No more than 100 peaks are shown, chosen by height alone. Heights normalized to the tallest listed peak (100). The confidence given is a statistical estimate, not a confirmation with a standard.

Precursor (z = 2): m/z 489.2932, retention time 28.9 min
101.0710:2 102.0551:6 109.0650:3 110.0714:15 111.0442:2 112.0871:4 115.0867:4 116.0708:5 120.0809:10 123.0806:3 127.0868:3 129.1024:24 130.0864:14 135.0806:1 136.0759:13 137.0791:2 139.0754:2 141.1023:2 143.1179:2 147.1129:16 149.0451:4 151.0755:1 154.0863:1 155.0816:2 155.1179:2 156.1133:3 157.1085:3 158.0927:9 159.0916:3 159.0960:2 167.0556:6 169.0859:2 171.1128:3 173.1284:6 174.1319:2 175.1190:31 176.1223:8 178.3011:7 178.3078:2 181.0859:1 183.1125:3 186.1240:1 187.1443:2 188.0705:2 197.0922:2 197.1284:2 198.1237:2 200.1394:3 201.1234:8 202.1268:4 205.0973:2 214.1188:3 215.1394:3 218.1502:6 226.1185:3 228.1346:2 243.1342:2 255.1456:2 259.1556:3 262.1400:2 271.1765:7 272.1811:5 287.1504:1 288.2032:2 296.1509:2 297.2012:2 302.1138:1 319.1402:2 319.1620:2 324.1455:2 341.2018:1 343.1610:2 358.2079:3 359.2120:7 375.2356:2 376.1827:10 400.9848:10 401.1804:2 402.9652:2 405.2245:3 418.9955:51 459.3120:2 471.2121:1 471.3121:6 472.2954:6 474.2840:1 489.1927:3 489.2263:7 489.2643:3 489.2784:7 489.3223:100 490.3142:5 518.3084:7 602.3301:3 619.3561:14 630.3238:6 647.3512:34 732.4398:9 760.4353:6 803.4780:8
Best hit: RFTLELAK [almost certain]
Modifications: none | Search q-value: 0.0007 | Residues whose order the peaks leave open: R1-T3
Peak annotations:
- 147.11: y1
- 218.15: y2
- 405.22: b3
- 518.31: b4
- 647.35: b5
- 760.44: b6
- 129.10: y1-H2O
- 130.09: y1-NH3
- 200.14: y2-H2O
- 201.12: y2-NH3
- 287.15: b2-NH3
- 630.32: b5-NH3
- 490.31: a4
- 619.36: a5
- 732.44: a6
- 102.06: imm E
- 112.09: imm R-NH3
- 120.08: imm F

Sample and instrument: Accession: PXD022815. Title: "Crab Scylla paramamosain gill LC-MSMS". Organism(s): Scylla paramamosain. Enzymatic digestion was performed using trypsin. Mass spectrometer: Orbitrap Fusion Lumos. Fragmentation method: HCD.